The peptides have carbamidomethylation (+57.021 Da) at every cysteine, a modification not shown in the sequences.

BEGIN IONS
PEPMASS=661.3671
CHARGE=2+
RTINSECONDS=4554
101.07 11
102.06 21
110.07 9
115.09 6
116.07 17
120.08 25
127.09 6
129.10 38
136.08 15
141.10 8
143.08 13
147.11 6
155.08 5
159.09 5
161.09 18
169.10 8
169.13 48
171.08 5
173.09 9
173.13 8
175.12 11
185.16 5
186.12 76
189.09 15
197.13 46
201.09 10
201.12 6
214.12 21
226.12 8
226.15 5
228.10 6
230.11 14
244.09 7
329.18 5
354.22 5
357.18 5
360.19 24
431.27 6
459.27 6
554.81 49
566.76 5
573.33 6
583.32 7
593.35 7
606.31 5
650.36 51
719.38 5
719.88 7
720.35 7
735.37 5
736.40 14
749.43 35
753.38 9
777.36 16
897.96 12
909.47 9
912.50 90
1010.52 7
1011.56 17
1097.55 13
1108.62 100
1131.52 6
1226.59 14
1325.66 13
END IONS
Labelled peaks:
175.12,y1 +R
593.35,y5
650.36,y6 +G
749.43,y7 +V
912.50,y8 +Y
1011.56,y9 +V
1108.62,y10 +P
554.81,y10^2
214.12,b2 +NV
186.12,a2
169.13,internal-VP-CO
197.13,internal-VP
360.19,internal-PVY
120.08,Imm-F
136.08,Imm-Y
Candidate sequences:
1. NVPVYVGGTFIR | firm
Modified residues: none; Formula: C62H96N16O16; Error: +0.5 ppm; Share of listed intensity explained: 57%; Bonds covered: 7 of 11; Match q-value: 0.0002; Observed mass: 1320.720 Da; Order taken from the database: N1-V2, G8-I11
Probable second peptide in the scan: STGADIIVESTGVFTDKDK, 3+, precursor 661.67. Ions: y1 147.11, b2 189.09, y5 606.31, y6 753.38, y8 909.47, y9 1010.52, y10 1097.55, y11 1226.59, y12 1325.66

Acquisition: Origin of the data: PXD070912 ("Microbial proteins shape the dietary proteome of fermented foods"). Sample conditions: material: tempeh; extract: SDS lysate, S-Trap tryptic peptides. Proteins were digested with trypsin. MS2 spectra: HCD, acquired on Orbitrap Exploris 480.